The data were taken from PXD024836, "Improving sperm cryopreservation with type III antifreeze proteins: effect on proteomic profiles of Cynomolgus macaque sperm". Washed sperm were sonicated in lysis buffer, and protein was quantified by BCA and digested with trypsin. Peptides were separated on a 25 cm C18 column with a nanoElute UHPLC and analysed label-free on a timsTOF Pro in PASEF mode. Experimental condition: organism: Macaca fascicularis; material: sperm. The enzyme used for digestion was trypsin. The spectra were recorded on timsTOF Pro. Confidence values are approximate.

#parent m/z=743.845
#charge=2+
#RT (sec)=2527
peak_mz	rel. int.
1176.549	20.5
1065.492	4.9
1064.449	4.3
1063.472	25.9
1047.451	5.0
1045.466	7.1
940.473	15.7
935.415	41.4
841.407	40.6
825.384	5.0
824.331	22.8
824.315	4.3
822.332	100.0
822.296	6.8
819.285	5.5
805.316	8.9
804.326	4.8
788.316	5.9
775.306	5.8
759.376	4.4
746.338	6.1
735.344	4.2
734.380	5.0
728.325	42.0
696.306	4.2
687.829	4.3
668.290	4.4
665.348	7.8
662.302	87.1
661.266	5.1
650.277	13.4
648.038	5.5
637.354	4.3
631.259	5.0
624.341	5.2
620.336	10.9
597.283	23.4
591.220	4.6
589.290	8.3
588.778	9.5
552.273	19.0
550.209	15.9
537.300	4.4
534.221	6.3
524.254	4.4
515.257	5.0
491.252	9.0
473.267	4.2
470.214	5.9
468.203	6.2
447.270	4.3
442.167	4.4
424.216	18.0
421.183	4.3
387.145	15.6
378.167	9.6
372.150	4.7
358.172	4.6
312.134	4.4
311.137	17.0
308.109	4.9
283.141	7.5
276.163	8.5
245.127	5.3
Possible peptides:
  FYLQLC[Carbamidomethyl]PSSDTR - 0.99
Modified residues: carbamidomethylation on C6
Theoretical neutral mass: 1485.6922 Da
Bond coverage: 6 of 11
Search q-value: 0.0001
Stretches of unproven order: F1-Y2, P7-D10, T11-R12
Assignments: 276.163 (y2), 283.141 (a2), 311.137 (b2), 387.145 (PSSD internal), 424.216 (b3), 468.203 (y8^2), 515.257 (LQLC[Carbamidomethyl] internal), 552.273 (b4), 588.778 (y10^2), 662.302 (y6), 665.348 (b5), 804.326 (y7-H2O), 805.316 (y7-NH3), 822.332 (y7), 825.384 (b6), 935.415 (y8), 1045.466 (y9-H2O), 1063.472 (y9), 1176.549 (y10)